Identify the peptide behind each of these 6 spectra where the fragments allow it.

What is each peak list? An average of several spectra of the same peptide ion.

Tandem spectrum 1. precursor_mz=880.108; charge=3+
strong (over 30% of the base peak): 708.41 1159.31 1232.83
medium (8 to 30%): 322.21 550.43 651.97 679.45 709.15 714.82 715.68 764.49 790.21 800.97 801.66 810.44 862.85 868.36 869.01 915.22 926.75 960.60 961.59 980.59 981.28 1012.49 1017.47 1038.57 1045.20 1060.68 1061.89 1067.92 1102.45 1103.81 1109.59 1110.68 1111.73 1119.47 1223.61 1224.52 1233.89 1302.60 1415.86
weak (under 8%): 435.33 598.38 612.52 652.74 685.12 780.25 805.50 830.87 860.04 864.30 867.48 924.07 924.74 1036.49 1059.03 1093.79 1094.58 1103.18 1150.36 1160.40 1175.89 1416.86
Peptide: [+304.2054]-DIAEDIVNQINANNMEDIFR
How sure: 99%
Calculated monoisotopic mass: 2637.3011 Da | Explained intensity: 51%
Interpreted peaks: [(322.21, "y2"), (435.33, "y3"), (550.43, "y4"), (612.52, "y10²⁺"), (651.97, "b9²⁺"), (679.45, "y5"), (708.41, "b10²⁺"), (790.21, "y13²⁺"), (800.97, "b12²⁺"), (810.44, "y6"), (915.22, "b14²⁺"), (980.59, "b15²⁺"), (1038.57, "y8"), (1060.68, "b7"), (1093.79, "b17-H2O²⁺"), (1109.59, "y9"), (1150.36, "b18-H2O²⁺"), (1159.31, "b18²⁺"), (1223.61, "y10"), (1224.52, "y10 isotope"), (1232.83, "b19²⁺"), (1415.86, "b10"), (1416.86, "b10 isotope")]

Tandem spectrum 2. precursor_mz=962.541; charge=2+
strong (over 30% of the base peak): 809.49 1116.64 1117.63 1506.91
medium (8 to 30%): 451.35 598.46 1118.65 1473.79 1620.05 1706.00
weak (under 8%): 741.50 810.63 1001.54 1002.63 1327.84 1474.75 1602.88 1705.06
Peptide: [+304.2054]-NPGSVNQDPIFK[+304.2054]
How sure: 90%
Calculated monoisotopic mass: 1923.0675 Da | Explained intensity: 59%
Interpreted peaks: [(451.35, "y1"), (598.46, "y2"), (741.50, "b5-H2O"), (1001.54, "b7"), (1002.63, "b7 isotope"), (1116.64, "b8"), (1117.63, "b8 isotope"), (1473.79, "b11"), (1474.75, "b11 isotope")]

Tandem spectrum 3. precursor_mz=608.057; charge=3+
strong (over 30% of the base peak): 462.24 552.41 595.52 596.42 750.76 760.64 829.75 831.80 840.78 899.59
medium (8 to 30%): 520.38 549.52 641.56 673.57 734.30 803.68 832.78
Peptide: [+304.2054]-K[+304.2054]SVTFVTK[+304.2054]
How sure: 85%
Calculated monoisotopic mass: 1821.1492 Da | Explained intensity: 28%
Interpreted peaks: [(462.24, "b3²⁺"), (552.41, "y2"), (899.59, "y5")]

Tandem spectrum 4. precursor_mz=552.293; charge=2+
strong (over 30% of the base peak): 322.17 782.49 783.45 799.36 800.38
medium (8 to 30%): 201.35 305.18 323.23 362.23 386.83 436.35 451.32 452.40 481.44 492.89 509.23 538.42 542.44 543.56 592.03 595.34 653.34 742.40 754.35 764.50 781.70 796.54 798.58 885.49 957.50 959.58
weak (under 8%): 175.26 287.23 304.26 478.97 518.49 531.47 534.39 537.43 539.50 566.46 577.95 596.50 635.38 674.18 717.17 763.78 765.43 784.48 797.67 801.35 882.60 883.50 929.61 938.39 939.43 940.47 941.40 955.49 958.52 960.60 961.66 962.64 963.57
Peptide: [+304.2054]-GFGSEFR
How sure: 99%
Calculated monoisotopic mass: 1102.5714 Da | Explained intensity: 47%
Interpreted peaks: [(175.26, "y1"), (304.26, "y2-H2O"), (305.18, "y2-NH3"), (322.17, "y2"), (362.23, "b1"), (451.32, "y3"), (481.44, "a2"), (509.23, "b2"), (538.42, "y4 or a3"), (543.56, "p-H2O²⁺"), (566.46, "b3"), (595.34, "y5"), (596.50, "y5 isotope"), (635.38, "b4-H2O"), (653.34, "b4"), (742.40, "y6"), (764.50, "b5-H2O"), (765.43, "b5-H2O isotope"), (782.49, "b5"), (783.45, "b5 isotope"), (929.61, "b6")]

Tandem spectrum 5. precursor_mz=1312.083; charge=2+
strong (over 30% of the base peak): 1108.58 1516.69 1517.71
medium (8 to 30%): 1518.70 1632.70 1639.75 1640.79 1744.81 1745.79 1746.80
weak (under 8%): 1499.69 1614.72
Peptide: [+304.2054]-GEIC[+57.0215]DIN[+0.9840]GTC[+57.0215]VDAAEDEFFR
How sure: 60%
Interpreted peaks: [(1499.69, "y13-NH3"), (1516.69, "y13"), (1517.71, "y13 isotope"), (1614.72, "y14-NH3"), (1639.75, "b12"), (1640.79, "b12 isotope"), (1744.81, "y15"), (1745.79, "y15 isotope")]

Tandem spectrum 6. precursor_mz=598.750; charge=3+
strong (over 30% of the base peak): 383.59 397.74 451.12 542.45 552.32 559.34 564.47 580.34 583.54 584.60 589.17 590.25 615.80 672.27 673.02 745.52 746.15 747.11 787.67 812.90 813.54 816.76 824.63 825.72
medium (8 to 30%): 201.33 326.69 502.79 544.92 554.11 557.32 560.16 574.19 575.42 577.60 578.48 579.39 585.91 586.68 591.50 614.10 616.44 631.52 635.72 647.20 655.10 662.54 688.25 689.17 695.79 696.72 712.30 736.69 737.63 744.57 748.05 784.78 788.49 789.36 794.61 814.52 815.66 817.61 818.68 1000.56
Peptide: [+304.2054]-GK[+304.2054]PLLLLK[+304.2054]
How sure: 90%
Calculated monoisotopic mass: 1793.2271 Da | Explained intensity: 19%
Interpreted peaks: [(397.74, "b2²⁺"), (451.12, "y1"), (502.79, "b4²⁺"), (559.34, "b5²⁺"), (564.47, "y2"), (615.80, "b6²⁺"), (672.27, "b7²⁺"), (794.61, "b2"), (1000.56, "y6")]

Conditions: Derived from Arabidopsis thaliana. Which fragmentation method? CID. Fragment m/z values are accurate only to about 0.5.